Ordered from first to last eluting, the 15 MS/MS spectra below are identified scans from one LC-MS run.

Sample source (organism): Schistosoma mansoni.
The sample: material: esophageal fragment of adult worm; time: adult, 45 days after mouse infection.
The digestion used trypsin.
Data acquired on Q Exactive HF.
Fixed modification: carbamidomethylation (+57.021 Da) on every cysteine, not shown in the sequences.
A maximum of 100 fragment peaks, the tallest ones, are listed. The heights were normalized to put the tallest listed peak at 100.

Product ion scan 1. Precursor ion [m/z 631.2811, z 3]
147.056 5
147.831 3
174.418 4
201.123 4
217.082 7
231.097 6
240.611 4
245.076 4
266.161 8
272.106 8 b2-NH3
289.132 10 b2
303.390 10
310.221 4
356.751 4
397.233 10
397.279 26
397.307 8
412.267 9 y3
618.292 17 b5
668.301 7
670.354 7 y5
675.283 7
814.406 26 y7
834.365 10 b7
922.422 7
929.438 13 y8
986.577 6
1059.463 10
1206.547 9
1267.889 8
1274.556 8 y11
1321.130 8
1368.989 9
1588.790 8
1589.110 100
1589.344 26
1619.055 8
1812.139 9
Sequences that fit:
- CKTEVTDEDGSEEHKK, probability 90%
Modifications: only the fixed ones
Chemical formula: C75H122N22O33S
Matched intensity: 25%
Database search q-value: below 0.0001
Residues whose order the peaks leave open: C1-K2, T3-V5, T6-D7, G10-S11, H14-K16

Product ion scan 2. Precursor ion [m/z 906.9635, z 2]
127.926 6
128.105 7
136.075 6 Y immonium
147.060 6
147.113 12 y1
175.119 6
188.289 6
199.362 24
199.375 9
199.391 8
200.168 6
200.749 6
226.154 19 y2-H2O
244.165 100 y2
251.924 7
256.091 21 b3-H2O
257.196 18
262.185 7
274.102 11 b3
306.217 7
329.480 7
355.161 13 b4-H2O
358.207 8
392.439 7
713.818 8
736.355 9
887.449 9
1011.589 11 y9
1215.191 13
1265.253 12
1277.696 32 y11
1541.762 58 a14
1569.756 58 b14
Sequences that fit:
- DASVYHETRPVQSVPK, probability 90%
Modifications: none
Chemical formula: C79H125N23O26
Matched intensity: 64%
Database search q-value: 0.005
Residues whose order the peaks leave open: D1-S3, V4-Y5, H6-E7, T8-V14

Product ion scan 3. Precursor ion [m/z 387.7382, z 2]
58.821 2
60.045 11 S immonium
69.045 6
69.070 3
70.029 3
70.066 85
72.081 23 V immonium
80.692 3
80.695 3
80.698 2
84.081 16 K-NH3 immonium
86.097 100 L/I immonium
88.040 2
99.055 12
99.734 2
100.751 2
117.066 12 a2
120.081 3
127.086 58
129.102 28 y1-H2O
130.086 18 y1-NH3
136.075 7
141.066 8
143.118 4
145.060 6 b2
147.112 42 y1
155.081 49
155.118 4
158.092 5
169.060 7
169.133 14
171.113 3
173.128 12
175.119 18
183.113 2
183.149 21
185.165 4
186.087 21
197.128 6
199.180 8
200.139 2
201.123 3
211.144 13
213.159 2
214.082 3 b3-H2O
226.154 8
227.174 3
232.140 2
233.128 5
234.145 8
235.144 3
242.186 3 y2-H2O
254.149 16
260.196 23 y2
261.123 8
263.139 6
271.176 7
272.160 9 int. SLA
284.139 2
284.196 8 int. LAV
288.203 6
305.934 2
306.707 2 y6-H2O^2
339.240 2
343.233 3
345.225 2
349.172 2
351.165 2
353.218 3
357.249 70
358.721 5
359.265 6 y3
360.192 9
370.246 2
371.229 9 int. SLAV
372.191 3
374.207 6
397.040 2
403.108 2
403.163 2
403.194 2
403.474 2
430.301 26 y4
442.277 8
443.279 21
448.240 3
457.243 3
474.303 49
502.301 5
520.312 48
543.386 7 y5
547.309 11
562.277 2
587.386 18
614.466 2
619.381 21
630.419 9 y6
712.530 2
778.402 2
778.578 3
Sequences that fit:
- GSSLAVIK, probability 99%
Modifications: none
Chemical formula: C34H63N9O11
Matched intensity: 31%
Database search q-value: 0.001
Residues whose order the peaks leave open: G1-S2
Probably co-isolated: GPVYPIK, 2+, precursor 387.23. Ions: b2 = 155.081, b3 = 254.149, y3 = 357.249, y4 = 520.312, y5 = 619.381

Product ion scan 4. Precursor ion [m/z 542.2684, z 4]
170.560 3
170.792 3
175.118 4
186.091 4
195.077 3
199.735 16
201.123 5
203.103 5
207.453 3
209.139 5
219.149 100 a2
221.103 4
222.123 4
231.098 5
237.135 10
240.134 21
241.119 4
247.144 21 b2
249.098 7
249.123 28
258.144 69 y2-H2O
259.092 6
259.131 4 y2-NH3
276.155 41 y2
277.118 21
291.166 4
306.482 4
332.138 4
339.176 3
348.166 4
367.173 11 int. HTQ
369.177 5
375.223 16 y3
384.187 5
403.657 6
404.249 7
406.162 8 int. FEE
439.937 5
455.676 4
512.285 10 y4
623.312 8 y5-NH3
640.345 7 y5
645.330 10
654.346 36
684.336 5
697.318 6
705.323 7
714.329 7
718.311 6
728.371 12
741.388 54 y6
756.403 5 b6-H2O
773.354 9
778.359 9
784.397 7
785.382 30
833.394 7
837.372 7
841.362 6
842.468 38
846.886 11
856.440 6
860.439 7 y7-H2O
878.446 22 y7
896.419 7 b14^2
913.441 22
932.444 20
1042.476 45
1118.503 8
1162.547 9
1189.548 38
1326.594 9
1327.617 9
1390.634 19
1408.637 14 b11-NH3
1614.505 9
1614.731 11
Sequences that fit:
- VFEEIRQEQEHTQHVEK, probability 90%
Modifications: none
Chemical formula: C93H144N28O32
Matched intensity: 39%
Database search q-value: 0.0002
Residues whose order the peaks leave open: V1-F2, E3-E10, E16-K17

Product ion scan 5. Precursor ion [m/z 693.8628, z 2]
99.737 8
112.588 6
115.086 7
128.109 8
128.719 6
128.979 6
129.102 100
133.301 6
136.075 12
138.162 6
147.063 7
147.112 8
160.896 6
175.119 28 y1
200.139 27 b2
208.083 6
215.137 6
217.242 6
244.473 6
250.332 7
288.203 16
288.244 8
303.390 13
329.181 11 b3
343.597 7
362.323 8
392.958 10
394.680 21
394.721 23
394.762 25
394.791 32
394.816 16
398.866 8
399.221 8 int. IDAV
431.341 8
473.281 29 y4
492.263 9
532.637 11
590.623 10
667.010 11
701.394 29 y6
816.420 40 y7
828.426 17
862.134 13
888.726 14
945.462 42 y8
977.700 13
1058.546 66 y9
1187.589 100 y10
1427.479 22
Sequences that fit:
- AKELEDIDAVQR, probability 99%
Modifications: none
Chemical formula: C58H99N17O22
Matched intensity: 42%
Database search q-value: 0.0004
Residues whose order the peaks leave open: A1-K2, I7-D8, A9-Q11

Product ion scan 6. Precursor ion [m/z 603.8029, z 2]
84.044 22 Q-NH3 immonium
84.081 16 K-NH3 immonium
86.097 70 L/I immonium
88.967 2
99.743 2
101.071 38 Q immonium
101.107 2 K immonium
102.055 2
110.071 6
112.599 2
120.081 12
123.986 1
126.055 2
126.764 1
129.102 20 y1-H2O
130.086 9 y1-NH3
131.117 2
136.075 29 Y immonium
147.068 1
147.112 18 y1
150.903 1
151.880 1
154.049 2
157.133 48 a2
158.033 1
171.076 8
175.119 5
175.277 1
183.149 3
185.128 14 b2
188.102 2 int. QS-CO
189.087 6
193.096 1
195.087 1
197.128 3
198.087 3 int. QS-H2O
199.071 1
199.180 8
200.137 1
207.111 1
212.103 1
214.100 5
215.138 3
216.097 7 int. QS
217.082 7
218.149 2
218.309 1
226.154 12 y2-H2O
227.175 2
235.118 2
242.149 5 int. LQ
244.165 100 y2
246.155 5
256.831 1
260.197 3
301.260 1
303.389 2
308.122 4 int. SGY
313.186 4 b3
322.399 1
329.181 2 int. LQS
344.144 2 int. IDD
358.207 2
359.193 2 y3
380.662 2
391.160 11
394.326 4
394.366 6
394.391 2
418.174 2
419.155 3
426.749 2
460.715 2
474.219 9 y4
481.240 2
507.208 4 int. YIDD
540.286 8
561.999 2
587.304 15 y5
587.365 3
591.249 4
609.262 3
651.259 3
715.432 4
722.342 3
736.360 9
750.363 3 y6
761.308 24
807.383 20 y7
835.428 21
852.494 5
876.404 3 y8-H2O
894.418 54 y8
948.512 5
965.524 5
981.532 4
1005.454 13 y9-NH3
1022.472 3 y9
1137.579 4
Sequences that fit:
- ALQSGYIDDPK, probability 99%
Modifications: none
Chemical formula: C53H83N13O19
Matched intensity: 68%
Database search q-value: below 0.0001
Residues whose order the peaks leave open: A1-L2
Probably co-isolated: LIEHQDVIIK, 2+, precursor 604.35. Ions: b2 = 227.175, y2 = 260.197, y6 = 715.432, b6 = 736.360, b7 = 835.428, y7 = 852.494, b8 = 948.512, y8 = 981.532

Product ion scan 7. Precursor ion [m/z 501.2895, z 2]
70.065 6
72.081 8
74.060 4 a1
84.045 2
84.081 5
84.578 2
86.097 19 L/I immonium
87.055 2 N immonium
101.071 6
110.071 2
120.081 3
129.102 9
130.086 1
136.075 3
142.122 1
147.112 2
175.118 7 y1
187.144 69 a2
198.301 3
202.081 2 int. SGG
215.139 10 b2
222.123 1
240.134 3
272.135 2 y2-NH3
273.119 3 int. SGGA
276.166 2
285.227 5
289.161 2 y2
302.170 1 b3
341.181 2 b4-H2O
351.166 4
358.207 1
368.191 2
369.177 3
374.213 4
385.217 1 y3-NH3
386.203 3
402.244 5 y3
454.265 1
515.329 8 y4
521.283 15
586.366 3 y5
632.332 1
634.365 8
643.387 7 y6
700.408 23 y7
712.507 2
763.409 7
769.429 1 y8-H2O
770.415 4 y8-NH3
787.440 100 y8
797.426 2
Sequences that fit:
- TLSGGALINR, probability 99%
Modifications: none
Chemical formula: C42H76N14O14
Matched intensity: 70%
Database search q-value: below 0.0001
Residues whose order the peaks leave open: T1-L2

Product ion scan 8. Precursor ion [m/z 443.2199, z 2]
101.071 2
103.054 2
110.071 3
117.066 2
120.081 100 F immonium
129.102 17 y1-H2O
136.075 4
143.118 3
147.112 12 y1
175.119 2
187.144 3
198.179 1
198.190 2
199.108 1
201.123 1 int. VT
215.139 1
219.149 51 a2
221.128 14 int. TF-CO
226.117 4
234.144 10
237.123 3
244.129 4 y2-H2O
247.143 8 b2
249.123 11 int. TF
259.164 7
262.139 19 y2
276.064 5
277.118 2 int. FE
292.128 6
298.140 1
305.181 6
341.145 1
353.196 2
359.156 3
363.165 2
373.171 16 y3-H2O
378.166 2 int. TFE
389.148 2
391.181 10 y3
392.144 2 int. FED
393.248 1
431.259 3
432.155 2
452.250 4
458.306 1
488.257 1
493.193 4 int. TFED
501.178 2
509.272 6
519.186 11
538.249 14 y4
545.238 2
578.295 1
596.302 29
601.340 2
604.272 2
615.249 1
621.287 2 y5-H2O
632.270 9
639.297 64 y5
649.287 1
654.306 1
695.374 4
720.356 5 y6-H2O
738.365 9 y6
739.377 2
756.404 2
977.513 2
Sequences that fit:
- FVTFEDK, probability 99%
Modifications: none
Chemical formula: C42H60N8O13
Matched intensity: 69%
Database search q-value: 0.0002
Residues whose order the peaks leave open: none
Probably co-isolated: DKDCLVSGFASK, 3+, precursor 442.88. Ions: y2 = 234.144, y3 = 305.181, b3 = 359.156, y4 = 452.250, y5 = 509.272, b4 = 519.186, y6 = 596.302, b5 = 632.270, y7 = 695.374

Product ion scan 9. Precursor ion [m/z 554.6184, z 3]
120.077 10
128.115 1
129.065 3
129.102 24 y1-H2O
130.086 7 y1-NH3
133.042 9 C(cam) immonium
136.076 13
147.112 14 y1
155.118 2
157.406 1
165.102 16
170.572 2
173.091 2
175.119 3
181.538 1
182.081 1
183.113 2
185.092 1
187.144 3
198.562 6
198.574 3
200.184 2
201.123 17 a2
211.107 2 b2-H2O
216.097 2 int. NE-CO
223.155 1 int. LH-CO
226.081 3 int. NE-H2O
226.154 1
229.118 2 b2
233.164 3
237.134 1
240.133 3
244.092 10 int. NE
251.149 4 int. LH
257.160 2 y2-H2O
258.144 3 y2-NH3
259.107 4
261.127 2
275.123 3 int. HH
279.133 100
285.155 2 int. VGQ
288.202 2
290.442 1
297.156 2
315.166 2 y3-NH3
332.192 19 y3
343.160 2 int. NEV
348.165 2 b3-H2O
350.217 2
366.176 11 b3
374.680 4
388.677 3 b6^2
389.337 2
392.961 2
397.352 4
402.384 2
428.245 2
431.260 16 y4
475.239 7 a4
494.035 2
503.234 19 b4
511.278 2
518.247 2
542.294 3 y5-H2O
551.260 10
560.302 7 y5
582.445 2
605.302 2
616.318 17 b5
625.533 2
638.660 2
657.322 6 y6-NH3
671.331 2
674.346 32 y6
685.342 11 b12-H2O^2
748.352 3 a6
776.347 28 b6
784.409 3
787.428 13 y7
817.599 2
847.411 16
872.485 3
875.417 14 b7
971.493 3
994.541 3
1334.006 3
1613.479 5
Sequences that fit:
- DLHHICVINEVGQK, probability 99%
Modifications: only the fixed ones
Chemical formula: C71H116N22O22S
Matched intensity: 54%
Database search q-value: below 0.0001
Residues whose order the peaks leave open: D1-L2, G12-Q13

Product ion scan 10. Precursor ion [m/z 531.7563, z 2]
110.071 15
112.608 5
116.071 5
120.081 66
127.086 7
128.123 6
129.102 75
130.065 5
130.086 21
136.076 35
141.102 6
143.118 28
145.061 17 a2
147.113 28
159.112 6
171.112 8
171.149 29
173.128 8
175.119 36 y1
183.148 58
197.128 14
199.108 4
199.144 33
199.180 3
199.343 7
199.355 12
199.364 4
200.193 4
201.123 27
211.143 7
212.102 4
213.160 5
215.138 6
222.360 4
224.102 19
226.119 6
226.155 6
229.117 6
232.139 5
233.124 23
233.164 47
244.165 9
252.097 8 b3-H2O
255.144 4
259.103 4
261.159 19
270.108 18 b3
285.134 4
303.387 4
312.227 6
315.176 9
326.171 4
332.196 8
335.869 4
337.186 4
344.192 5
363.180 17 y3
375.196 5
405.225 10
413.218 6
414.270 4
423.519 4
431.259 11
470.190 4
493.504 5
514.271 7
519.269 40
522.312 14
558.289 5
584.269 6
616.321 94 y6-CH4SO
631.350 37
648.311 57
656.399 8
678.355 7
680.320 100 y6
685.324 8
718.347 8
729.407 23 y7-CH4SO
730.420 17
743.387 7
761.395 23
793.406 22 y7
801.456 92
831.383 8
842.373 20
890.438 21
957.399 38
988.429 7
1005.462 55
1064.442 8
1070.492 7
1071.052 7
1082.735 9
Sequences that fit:
- DGPIGM(ox)IGMR, probability 90%
Modifications: oxidation on M6
Chemical formula: C43H75N13O14S2
Matched intensity: 20%
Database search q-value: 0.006
Residues whose order the peaks leave open: D1-P3, G5-I7, G8-M9
Probably co-isolated: SGGGLSKDEIENMVR, 3+, precursor 531.26. Ions: b4 = 259.103, y3 = 405.225, y4 = 519.269, y5 = 648.311, y6 = 761.395, b9 = 831.383, y7 = 890.438, y8 = 1005.462

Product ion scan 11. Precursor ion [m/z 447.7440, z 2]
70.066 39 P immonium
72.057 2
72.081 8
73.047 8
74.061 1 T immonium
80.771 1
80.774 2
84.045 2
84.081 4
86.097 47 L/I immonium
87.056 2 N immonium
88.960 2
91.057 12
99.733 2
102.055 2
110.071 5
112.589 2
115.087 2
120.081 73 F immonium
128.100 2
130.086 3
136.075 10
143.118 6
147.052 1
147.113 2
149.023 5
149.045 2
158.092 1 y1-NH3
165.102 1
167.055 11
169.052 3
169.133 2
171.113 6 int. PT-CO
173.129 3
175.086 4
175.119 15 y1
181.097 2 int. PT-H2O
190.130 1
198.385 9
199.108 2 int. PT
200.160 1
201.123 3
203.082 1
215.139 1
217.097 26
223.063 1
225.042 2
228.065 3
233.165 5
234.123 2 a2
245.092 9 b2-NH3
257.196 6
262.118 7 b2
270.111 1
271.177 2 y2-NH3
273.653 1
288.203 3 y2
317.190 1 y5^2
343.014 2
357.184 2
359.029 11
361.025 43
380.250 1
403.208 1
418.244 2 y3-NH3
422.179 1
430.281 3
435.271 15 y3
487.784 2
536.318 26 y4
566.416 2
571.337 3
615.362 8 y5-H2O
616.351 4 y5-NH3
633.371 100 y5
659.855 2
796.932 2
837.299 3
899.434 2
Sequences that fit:
- FNPTFLR, probability 99%
Modifications: none
Chemical formula: C43H63N11O10
Matched intensity: 60%
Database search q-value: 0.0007
Residues whose order the peaks leave open: F1-N2

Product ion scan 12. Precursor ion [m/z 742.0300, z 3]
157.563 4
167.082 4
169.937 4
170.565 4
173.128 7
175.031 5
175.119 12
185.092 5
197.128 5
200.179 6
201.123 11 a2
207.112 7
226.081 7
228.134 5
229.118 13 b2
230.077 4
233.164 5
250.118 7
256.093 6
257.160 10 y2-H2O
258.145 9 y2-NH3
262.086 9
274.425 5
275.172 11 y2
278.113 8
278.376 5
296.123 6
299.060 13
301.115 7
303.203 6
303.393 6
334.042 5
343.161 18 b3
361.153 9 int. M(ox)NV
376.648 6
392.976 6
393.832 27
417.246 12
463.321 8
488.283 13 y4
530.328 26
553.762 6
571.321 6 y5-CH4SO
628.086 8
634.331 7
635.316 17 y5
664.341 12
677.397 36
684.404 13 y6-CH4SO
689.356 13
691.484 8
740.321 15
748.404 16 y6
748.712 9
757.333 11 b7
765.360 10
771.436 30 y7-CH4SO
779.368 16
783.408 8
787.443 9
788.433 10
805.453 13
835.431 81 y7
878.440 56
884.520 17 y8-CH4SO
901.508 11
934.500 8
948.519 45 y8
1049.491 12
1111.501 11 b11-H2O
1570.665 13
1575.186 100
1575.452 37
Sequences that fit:
- IDNPDTTPSTSFLSIM(ox)NVQK, probability 90%
Modifications: oxidation on M16
Chemical formula: C95H154N24O35S
Matched intensity: 34%
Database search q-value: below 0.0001
Residues whose order the peaks leave open: I1-D2, P4-T7, P8-F12, N17-V18, Q19-K20

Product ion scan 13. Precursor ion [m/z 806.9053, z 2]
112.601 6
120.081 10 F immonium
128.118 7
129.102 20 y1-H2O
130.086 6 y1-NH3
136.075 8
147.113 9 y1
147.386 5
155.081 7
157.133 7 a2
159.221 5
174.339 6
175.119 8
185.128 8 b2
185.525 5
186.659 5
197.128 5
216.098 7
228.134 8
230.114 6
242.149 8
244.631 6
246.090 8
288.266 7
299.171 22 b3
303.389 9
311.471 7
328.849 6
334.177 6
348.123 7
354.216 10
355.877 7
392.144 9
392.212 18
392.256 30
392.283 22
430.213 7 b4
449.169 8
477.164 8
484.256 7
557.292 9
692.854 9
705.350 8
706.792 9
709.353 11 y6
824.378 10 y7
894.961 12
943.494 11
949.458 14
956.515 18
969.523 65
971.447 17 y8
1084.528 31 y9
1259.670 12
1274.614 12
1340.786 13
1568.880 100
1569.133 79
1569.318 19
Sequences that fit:
- LANMVLFDNATFEK, probability 99%
Modifications: none
Chemical formula: C73H113N17O22S
Matched intensity: 19%
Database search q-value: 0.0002
Residues whose order the peaks leave open: L1-A2, N9-E13

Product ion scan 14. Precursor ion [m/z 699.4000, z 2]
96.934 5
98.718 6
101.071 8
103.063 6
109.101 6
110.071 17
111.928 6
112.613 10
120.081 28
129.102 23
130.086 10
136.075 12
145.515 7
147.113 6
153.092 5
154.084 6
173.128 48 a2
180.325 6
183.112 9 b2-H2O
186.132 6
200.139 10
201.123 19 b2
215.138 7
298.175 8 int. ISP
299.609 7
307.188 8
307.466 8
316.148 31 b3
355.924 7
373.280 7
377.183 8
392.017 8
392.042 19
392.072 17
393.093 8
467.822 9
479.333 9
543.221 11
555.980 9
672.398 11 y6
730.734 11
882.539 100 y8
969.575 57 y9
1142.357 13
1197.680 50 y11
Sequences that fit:
- TVDISPLLAEAIR, probability 90%
Modifications: none
Chemical formula: C62H108N16O20
Matched intensity: 49%
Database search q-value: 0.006
Residues whose order the peaks leave open: T1-V2, P6-L7, L8-R13

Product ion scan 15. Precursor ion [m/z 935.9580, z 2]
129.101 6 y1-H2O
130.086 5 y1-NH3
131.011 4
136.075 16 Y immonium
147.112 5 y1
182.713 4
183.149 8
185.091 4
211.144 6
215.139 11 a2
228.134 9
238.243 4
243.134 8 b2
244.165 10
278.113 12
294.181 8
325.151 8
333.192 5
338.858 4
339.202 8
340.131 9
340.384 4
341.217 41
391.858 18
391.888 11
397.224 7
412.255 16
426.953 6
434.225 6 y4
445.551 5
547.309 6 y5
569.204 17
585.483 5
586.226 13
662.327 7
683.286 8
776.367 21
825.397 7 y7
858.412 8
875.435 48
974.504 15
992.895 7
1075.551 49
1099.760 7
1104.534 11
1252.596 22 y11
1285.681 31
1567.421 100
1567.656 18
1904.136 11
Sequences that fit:
- IEYNVEQAVDYIESAK, probability 90%
Modifications: none
Chemical formula: C83H127N19O30
Matched intensity: 14%
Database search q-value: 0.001
Residues whose order the peaks leave open: I1-E2, Y3-V5, E6-V9, D10-Y11, E13-A15